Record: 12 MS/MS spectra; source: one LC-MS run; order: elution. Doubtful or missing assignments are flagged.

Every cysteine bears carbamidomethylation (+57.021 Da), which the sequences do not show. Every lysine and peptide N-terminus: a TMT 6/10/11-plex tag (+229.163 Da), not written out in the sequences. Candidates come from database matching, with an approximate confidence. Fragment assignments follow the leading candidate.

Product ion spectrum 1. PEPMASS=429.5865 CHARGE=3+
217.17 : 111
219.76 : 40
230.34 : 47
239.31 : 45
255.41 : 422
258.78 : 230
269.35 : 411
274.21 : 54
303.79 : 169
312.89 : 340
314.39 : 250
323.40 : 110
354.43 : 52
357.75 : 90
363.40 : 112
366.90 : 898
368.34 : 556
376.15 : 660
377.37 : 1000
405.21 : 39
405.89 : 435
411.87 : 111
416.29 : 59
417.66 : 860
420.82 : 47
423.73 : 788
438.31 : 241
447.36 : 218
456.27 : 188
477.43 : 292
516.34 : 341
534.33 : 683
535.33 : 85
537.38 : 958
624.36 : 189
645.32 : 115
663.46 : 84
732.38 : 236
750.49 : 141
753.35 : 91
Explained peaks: y2 = 477.43 | y2^2 = 239.31 | y3 = 534.33 | y4 = 663.46 | y5 = 750.49 | b2 = 438.31 | b2^2 = 219.76 | b3 = 537.38 | b3^2 = 269.35 | b4 = 624.36 | b4^2 = 312.89 | b5 = 753.35 | b5^2 = 377.37 | b6^2 = 405.89 | b7^2 = 456.27 | y4-18^2 = 323.40 | y5-18 = 732.38 | y6-18^2 = 416.29 | b4-18^2 = 303.79 | b5-18^2 = 368.34 | b7-18^2 = 447.36 | y1 or y5^2 = 376.15 | prec-18^3 = 423.73 | y3 isotope = 535.33
What it could be:
  HAVSEGTK (prob. 0.99)

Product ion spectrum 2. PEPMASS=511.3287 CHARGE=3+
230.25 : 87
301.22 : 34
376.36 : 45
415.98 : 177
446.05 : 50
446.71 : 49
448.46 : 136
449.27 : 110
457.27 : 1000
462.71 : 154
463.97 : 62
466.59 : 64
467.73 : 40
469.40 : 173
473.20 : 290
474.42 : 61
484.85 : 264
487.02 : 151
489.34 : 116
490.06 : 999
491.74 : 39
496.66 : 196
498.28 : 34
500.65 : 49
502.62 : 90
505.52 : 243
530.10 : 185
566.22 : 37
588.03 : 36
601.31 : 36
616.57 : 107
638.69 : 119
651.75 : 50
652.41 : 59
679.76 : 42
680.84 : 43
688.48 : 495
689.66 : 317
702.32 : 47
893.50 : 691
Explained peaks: y1 = 376.36 | y3^2 = 415.98 | y4^2 = 466.59 | y7^2 = 566.22 | y8^2 = 616.57 | b3^2 = 230.25 | b4 = 530.10 | b5 = 601.31 | b6 = 702.32 | y4-18^2 = 457.27 | prec-18^3 = 505.52
What it could be:
  ATGAATPKK (prob. 0.80)

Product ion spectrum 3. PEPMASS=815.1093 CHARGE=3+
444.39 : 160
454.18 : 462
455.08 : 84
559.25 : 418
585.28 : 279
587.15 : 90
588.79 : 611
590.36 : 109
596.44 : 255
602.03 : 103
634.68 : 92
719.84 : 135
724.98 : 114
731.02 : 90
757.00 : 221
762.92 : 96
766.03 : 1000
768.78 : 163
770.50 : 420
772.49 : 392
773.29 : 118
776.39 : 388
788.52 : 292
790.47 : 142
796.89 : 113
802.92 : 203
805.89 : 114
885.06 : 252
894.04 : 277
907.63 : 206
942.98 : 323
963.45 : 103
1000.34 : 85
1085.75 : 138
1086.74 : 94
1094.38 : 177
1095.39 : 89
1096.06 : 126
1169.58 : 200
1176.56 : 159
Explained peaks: y4 = 907.63 | y4^2 = 454.18 | y7 = 1176.56 | y7^2 = 588.79 | y11^2 = 942.98 | b2 = 444.39 | b3 = 559.25 | b10^2 = 768.78 | y11-98^2 = 894.04 | b7-98 = 1169.58 | b7-98^2 = 585.28 | b10-98^2 = 719.84
What it could be:
  VDDKPSS[Phospho]PGDSSKK (prob. 0.80)
  VDDKPS[Phospho]SPGDSSKK (prob. 0.05)

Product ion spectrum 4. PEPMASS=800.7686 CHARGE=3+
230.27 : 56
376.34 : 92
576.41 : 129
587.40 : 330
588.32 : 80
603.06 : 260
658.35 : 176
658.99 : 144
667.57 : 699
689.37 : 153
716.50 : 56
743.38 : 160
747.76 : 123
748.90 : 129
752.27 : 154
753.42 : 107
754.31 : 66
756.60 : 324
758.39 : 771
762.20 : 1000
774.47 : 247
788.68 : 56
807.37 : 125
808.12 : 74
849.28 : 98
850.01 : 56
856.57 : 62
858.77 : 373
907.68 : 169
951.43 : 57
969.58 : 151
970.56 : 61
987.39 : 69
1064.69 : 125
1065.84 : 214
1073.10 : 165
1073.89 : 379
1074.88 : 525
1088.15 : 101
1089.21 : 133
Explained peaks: y1 = 376.34 | y3 = 576.41 | y4 = 689.37 | b1 = 587.40 | b5 = 987.39 | b10^2 = 856.57 | y9-98^2 = 658.35 | y12-18^2 = 850.01 | b5-18 = 969.58 | b10-98^2 = 807.37 | a3 or b9-98^2 = 743.38 | y13^2 or b12-98^2 = 907.68 | b1 isotope = 588.32
What it could be:
  KPSSEERET[Phospho]EISLK (prob. 0.45)
  KPS[Phospho]SEERETEISLK (prob. 0.25)
  KPSS[Phospho]EERETEISLK (prob. 0.20)

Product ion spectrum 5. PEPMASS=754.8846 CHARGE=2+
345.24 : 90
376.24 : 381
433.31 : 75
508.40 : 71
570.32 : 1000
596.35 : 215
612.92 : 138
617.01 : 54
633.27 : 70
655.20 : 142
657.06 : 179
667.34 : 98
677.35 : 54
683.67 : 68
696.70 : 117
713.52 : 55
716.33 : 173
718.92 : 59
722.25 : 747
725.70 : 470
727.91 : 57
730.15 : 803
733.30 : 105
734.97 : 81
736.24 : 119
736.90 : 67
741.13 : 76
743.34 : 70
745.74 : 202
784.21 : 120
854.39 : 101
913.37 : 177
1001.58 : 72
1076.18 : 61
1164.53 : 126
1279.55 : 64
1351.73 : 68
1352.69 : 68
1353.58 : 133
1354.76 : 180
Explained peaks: y1 = 376.24 | y2 = 433.31 | y3 = 596.35 | y5 = 854.39 | y6 = 1001.58 | y7 = 1164.53 | b1 = 345.24 | b2 = 508.40 | b3 = 655.20 | b4 = 784.21 | b5 = 913.37 | prec-18^2 = 745.74
What it could be:
  DYFEEYGK (prob. 0.99)

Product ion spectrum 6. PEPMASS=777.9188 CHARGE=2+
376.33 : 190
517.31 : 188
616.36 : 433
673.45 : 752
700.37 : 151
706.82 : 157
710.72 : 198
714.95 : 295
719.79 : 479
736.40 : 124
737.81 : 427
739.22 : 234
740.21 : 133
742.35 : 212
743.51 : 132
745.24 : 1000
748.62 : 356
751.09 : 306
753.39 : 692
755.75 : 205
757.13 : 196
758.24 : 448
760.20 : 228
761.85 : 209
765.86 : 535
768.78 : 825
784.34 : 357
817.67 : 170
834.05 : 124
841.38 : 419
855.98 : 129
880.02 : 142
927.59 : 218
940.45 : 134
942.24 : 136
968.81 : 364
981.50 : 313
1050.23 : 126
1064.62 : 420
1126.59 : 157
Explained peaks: y1 = 376.33 | y4 = 673.45 | b2 = 517.31 | b3 = 616.36 | y5-98 = 742.35 | y6-98 = 841.38 | y7-98 = 940.45 | y8-98 = 1126.59 | b5-98 = 784.34 | prec-18^2 = 768.78 | y5-98 isotope = 743.51
What it could be:
  TWVVS[Phospho]PAEK (prob. 0.99)

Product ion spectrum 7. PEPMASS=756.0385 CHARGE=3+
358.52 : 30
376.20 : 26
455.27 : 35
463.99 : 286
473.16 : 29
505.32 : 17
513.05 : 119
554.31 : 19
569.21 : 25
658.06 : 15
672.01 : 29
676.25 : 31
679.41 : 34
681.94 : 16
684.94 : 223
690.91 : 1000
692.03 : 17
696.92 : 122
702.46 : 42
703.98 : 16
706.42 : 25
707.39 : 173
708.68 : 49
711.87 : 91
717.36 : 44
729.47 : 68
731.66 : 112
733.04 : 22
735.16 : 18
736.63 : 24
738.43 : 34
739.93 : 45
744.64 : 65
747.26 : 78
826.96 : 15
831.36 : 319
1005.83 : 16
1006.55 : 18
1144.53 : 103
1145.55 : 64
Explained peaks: y1 = 376.20 | y6^2 = 513.05 | b5 = 747.26 | y4-98^2 = 358.52 | y6-98^2 = 463.99 | b5-18 = 729.47 | b9-98 = 1144.53 | b9-98 isotope = 1145.55
What it could be:
  SVSMLSLNT[Phospho]PNS[Phospho]NRK (prob. 0.45)
  SVSMLS[Phospho]LNTPNS[Phospho]NRK (prob. 0.05)

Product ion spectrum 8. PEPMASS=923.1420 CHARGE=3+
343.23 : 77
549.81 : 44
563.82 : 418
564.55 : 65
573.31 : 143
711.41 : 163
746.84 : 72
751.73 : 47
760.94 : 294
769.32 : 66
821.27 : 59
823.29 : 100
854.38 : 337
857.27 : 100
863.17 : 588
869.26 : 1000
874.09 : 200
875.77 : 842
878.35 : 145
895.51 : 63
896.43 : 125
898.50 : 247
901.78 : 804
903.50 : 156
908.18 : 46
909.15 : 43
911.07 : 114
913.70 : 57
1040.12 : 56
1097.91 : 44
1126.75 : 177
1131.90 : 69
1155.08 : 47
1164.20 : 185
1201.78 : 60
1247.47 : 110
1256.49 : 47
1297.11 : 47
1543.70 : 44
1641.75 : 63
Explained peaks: y3 = 343.23 | y10 = 1247.47 | y14 = 1641.75 | y14^2 = 821.27 | y17^2 = 1097.91 | b3 = 573.31 | b6 = 1126.75 | b6^2 = 563.82 | b9^2 = 711.41 | b10^2 = 760.94 | b19^2 = 1297.11 | y7-98 = 823.29 | y14-98 = 1543.70 | b17-98^2 = 1164.20
What it could be:
  TLEPVKPPTVPNDYM[Oxidation]TS[Phospho]PAR (prob. 0.80)
  TLEPVKPPTVPNDYM[Oxidation]T[Phospho]SPAR (prob. 0.05)

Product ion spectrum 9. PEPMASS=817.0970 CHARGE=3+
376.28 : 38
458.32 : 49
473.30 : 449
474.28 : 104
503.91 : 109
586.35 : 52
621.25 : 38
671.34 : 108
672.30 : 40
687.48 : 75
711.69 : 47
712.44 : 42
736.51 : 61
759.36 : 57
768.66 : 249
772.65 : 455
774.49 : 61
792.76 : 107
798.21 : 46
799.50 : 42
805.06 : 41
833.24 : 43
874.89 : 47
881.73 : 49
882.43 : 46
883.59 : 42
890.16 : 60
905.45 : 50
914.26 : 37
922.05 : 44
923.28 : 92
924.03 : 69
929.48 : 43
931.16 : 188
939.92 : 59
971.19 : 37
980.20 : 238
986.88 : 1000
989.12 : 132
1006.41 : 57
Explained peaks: y1 = 376.28 | y2 = 473.30 | y3 = 586.35 | y4 = 687.48 | y6 = 929.48 | y11^2 = 772.65 | y13^2 = 890.16 | b2 = 458.32 | b4 = 671.34 | b6 = 905.45 | b7^2 = 503.91 | b15^2 = 989.12 | y12-98^2 = 792.76 | b12-98^2 = 768.66 | b14-18^2 = 923.28 | b15-18^2 = 980.20 | y2 isotope = 474.28 | b4 isotope = 672.30
What it could be:
  LDNVPHTPS[Phospho]SYIETLPK (prob. 0.45)
  LDNVPHTPSS[Phospho]YIETLPK (prob. 0.40)
  LDNVPHT[Phospho]PSSYIETLPK (prob. 0.10)

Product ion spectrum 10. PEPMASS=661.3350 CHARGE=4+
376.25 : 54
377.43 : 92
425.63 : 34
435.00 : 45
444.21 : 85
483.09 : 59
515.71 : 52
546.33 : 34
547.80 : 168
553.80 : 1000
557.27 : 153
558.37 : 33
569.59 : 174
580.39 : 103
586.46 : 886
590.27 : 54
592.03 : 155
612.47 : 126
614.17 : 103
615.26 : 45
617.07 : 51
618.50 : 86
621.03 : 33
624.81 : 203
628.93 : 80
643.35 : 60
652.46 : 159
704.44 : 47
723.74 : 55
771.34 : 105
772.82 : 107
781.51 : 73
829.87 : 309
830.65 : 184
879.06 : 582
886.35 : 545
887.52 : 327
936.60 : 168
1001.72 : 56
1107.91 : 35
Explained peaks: y10^2 = 618.50 | y13^2 = 772.82 | y13^3 = 515.71 | y15^2 = 879.06 | y15^3 = 586.46 | y16^2 = 936.60 | y16^3 = 624.81 | b2 = 444.21 | b3 = 557.27 | b5 = 771.34 | b6 = 886.35 | b11^2 = 704.44 | y13-98^2 = 723.74 | y14-98^2 = 781.51 | b17-98^2 = 1001.72 | b19-98^2 = 1107.91 | y14^3 or y15-98^3 = 553.80 | y9^2 or y10-98^2 = 569.59 | b3 isotope = 558.37 | b6 isotope = 887.52
What it could be:
  VDLTLDPDTAHPALMLS[Phospho]PDRR (prob. 0.98)

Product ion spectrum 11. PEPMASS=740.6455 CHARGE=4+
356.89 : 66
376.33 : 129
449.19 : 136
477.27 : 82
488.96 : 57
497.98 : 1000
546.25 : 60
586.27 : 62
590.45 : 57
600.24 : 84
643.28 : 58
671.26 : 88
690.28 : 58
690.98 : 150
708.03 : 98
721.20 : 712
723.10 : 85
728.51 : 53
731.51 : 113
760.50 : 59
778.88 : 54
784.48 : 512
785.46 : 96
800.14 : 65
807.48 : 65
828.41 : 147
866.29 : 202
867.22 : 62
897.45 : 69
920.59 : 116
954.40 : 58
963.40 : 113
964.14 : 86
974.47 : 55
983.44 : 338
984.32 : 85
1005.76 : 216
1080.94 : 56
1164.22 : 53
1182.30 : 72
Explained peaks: y1 = 376.33 | y2 = 477.27 | y3 = 590.45 | y6 = 897.45 | y6^2 = 449.19 | y7^2 = 497.98 | b4 = 600.24 | b5 = 671.26 | b6 = 784.48 | b14^2 = 828.41 | b16^2 = 983.44 | b12-18^2 = 690.28 | b16-18^2 = 974.47 | a5 = 643.28 | b6 isotope = 785.46
What it could be:
  ASLVALPEQTASEEET[Phospho]PPPLLTK (prob. 0.45)
  ASLVALPEQT[Phospho]ASEEETPPPLLTK (prob. 0.25)
  ASLVALPEQTAS[Phospho]EEETPPPLLTK (prob. 0.20)

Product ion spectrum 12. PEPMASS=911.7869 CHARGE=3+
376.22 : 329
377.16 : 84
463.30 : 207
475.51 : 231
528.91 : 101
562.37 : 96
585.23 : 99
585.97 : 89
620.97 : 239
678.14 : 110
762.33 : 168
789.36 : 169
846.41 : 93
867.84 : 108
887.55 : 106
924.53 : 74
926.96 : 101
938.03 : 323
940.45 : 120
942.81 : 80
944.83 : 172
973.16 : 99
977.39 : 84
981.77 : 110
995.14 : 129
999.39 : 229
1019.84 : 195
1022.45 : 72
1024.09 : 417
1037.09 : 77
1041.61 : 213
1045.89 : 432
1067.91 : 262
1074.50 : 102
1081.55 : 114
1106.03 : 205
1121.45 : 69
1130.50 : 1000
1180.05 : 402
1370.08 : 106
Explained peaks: y1 = 376.22 | y2 = 475.51 | y5 = 789.36 | b6 = 846.41 | b15^2 = 973.16 | b19^2 = 1180.05 | b3-18 = 585.23 | b14-98^2 = 867.84 | y14^2 or y15-98^2 = 944.83 | b18^2 or b19-98^2 = 1130.50
What it could be:
  FIIGSVS[Phospho]EDNSEDEISNLVK (prob. 0.35)
  FIIGSVSEDNS[Phospho]EDEISNLVK (prob. 0.35)
  FIIGS[Phospho]VSEDNSEDEISNLVK (prob. 0.15)
  FIIGSVSEDNSEDEIS[Phospho]NLVK (prob. 0.05)

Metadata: The specimen is from Homo sapiens. Experimental condition: strain: HEK293T; material: cells; extract: phosphopeptide enrichment (Fe-NTA); fraction: 6. The peptides result from digestion with trypsin. Acquisition details: instrument Orbitrap Fusion Lumos, fragmentation CID. Expect fragment mass errors of up to 0.5 m/z.